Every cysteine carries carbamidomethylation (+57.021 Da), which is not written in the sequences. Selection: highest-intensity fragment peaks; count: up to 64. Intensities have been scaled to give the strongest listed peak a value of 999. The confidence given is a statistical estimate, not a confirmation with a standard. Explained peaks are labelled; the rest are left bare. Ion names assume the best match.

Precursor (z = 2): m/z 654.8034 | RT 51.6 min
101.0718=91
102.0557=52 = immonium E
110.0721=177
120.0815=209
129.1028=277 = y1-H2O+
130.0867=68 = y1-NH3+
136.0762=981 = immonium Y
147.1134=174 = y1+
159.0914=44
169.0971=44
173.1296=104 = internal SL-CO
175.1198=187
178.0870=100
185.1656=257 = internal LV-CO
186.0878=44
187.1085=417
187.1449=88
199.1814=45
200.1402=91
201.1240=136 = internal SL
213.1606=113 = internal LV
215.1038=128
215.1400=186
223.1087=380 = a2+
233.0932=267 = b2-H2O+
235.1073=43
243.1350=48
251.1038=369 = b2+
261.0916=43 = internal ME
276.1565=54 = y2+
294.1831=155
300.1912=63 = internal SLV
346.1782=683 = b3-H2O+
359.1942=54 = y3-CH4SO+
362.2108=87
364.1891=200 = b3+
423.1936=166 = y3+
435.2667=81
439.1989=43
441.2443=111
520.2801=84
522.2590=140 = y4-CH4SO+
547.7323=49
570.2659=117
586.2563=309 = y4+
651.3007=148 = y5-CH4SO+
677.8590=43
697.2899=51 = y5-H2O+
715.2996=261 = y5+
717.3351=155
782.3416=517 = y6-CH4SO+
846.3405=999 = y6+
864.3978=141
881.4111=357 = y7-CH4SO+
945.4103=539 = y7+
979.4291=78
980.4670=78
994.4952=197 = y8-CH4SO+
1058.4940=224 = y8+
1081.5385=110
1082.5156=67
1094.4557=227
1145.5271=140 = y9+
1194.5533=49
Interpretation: YSLVMEYM[+15.9949]EK
How sure: 0.99
Other possibilities: none close
Formula: C58H89N11O19S2; Monoisotopic mass: 1307.5778 Da; Error: +11.1 ppm; Cleavages seen: 9 of 9; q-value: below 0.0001; Protein's organism: Homo sapiens; Measured neutral mass: 1307.592 Da; Order not fixed by the main ion series: none

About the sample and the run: Sample source (organism): Homo sapiens. The sample: strain: HEK293T; material: cells; genotype: overexpression of Flag-tagged human RIPK1; treatment: anti-Flag pull-down of Flag-RIPK1; extract: anti-Flag immunoprecipitate, in-gel tryptic digest. Protein cleavage by trypsin. Fragmentation: HCD; instrument: Orbitrap Fusion.